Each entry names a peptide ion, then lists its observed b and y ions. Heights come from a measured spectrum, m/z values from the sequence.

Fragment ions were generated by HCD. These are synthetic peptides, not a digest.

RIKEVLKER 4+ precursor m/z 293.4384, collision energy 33
175.119 61% y1
270.192 42% b2
304.162 100% y2
398.287 25% b3
432.257 63% y3
527.330 26% b4
545.341 46% y4

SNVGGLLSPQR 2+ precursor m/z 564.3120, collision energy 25
175.119 3% y1
202.082 88% b2
300.677 1% y5²⁺
301.151 28% b3
303.178 1% y2
357.219 1% y6²⁺
358.172 9% b4
385.730 1% y7²⁺
400.230 30% y3
414.240 1% y8²⁺
415.194 4% b5
463.775 15% y9²⁺
487.262 65% y4
520.796 1% y10²⁺
528.278 13% b6
600.346 61% y5
641.362 8% b7
713.430 11% y6
728.394 4% b8
770.452 28% y7
825.446 1% b9
827.473 100% y8
926.542 20% y9
953.505 1% b10
1040.585 1% y10

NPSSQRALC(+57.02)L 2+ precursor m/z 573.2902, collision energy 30
132.102 22% y1
212.103 36% b2
292.133 94% y2
299.135 6% b3
371.186 9% b7²⁺
386.167 2% b4
405.217 11% y3
427.728 7% b8²⁺
467.742 2% y8²⁺
476.254 1% y4
507.743 18% b9²⁺
516.269 100% y9²⁺
632.355 19% y5
670.327 7% b6
741.364 13% b7
760.413 27% y6
847.445 99% y7
854.448 43% b8
934.477 85% y8
1014.479 10% b9
1031.530 9% y9

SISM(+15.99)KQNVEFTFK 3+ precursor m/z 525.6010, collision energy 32
147.113 26% y1
201.123 47% b2
288.155 3% b3
294.181 36% y2
395.229 27% y3
403.197 3% b7²⁺
435.191 1% b4
452.731 2% b8²⁺
517.253 4% b9²⁺
542.297 33% y4
563.286 3% b5
570.806 42% y9²⁺
644.324 16% y10²⁺
671.340 52% y5
687.840 100% y11²⁺
691.344 5% b6
744.382 3% y12²⁺
770.408 16% y6
805.387 9% b7
884.451 29% y7
904.456 2% b8
1012.510 28% y8
1140.605 23% y9